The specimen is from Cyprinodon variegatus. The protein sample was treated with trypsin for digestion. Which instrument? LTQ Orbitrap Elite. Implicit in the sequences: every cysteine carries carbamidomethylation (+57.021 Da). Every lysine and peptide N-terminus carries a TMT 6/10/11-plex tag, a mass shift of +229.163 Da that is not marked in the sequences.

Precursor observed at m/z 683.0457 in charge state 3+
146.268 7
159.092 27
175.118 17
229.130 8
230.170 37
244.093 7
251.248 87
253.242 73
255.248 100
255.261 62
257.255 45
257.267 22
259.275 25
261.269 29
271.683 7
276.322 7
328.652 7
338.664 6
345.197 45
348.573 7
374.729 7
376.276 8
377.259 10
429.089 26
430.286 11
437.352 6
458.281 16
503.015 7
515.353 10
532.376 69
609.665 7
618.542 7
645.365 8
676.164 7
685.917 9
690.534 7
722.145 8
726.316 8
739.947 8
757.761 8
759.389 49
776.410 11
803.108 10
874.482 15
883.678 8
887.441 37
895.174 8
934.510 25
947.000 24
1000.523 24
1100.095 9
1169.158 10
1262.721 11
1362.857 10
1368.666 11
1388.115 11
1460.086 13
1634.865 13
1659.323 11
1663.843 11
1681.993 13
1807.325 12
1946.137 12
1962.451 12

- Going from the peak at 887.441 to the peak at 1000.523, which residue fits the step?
  Gap: 113.082 | Match: leucine or isoleucine (L/I) | Residue mass: 113.084

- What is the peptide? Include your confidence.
  DLWDQLIGETDKR
Probability: 0.99

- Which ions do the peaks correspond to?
  y2 532.376, b4 759.389, b1 345.197, whole tag 230.170, b5 887.441, immonium W 159.092, y6 934.510, b6 1000.523, y1 175.118, b2 458.281, a2 430.286, y2-NH3 515.353, y4(2+) 374.729

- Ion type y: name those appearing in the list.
  y1, y2, y4 and y6.